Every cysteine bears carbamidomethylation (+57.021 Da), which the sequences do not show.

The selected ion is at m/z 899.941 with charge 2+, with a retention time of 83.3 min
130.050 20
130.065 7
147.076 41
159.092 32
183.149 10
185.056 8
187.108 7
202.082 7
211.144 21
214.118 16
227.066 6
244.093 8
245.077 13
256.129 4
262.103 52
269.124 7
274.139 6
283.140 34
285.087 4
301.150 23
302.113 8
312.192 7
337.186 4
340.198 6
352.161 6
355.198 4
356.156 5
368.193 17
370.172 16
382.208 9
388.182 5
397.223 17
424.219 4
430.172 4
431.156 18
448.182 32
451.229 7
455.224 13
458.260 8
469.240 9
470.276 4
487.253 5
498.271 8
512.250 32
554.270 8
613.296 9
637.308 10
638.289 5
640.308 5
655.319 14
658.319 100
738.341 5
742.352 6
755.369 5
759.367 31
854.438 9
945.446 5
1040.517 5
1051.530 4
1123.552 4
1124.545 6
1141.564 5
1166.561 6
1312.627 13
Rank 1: VNSVSPGNVWTPLWDQ
Confidence: 99%
Elemental formula: C82H119N21O25
Cleavages seen: 10 of 15
Protein's organism: Porites lobata
Observed mass: 1797.867 Da
Peptide ends: one end was not made by the enzyme
Ion assignments:
130.050 20 y1-17
130.065 7 ?
147.076 41 y1
159.092 32 W immonium
183.149 10 internal PL-28
185.056 8 ?
187.108 7 internal SV
202.082 7 internal NS
211.144 21 internal PL
214.118 16 b2
227.066 6 ?
244.093 8 y2-18
245.077 13 y2-17
256.129 4 internal SVS-18
262.103 52 y2
269.124 7 internal PGN
274.139 6 internal SVS
283.140 34 b3-18
285.087 4 ?
301.150 23 b3
302.113 8 internal WD
312.192 7 internal TPL
337.186 4 ?
340.198 6 ?
352.161 6 ?
355.198 4 ?
356.156 5 internal SPGN
368.193 17 internal PGNV
370.172 16 ?
382.208 9 b4-18
388.182 5 internal NSVS
397.223 17 internal PLW
424.219 4 ?
430.172 4 y3-18
431.156 18 y3-17
448.182 32 y3
451.229 7 ?
455.224 13 ?
458.260 8 ?
469.240 9 b5-18
470.276 4 ?
487.253 5 b5
498.271 8 internal WTPL
512.250 32 internal PLWD
554.270 8 internal PGNVW
613.296 9 ?
637.308 10 ?
638.289 5 ?
640.308 5 y5-18
655.319 14 internal PGNVWT
658.319 100 y5
738.341 5 b8-17
742.352 6 ?
755.369 5 b8
759.367 31 y6
854.438 9 b9
945.446 5 y7
1040.517 5 b10
1051.530 4 ?
1123.552 4 b11-18
1124.545 6 b11-17
1141.564 5 b11
1166.561 6 ?
1312.627 13 y11

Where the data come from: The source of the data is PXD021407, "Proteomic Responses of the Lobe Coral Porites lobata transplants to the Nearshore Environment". Sample: Porites lobata. Recorded for this sample: material: coral fragment; extract: host S9 post-mitochondrial protein fraction, tryptic digest. The protease used was trypsin. The fragmentation method was HCD, and the measurements were made on Q Exactive.